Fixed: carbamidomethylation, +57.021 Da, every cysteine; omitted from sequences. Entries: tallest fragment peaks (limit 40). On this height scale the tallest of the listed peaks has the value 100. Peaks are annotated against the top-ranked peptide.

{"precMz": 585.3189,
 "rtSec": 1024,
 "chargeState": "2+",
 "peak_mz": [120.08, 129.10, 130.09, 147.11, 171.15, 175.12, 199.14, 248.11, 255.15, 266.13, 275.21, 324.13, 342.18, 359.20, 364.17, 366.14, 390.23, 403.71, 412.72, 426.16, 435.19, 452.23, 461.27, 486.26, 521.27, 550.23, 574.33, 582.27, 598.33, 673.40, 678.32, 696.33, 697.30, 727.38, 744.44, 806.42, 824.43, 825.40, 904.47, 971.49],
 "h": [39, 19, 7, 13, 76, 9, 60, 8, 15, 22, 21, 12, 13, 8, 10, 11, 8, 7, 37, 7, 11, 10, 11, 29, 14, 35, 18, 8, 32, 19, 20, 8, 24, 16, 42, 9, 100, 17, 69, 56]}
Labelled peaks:
  147.11 y1 +K
  275.21 y2 +K
  461.27 y4 +AD
  598.33 y5 +H
  727.38 y6 +E
  824.43 y7 +P
  412.72 y7++
  971.49 y8 +F
  486.26 y8++
  199.14 b2 +VV
  129.10 y1-H2O
  130.09 y1-NH3
  806.42 y7-H2O
  403.71 y7-H2O++
  171.15 a2
  324.13 internal HAD
  452.23 internal HADK
  550.23 internal PEHAD
  678.32 internal PEHADK
  120.08 Imm-F
Assignment: VVFPEHADKK
Posterior probability: 99%
Close rivals: none found
Mods: none
Chemical formula: C54H84N14O15
Monoisotopic mass: 1168.6241 Da
Error: -0.7 ppm
Matched intensity: 64%

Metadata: The sample was sourced from Mus musculus. The study asks how amino acids regulate ammonia removal and shows that SIRT4 removes lysine carbamylation from ornithine transcarbamylase (OTC K307) to inactivate it. These two runs are carbamyl-lysine-enriched peptide analyses of mouse liver, used to screen for carbamylated proteins. Experimental condition: material: liver; extract: carbamyl-lysine peptide immunoenrichment. Protease used: trypsin. Peptides were fragmented with HCD and the spectra were recorded on Orbitrap Fusion Lumos.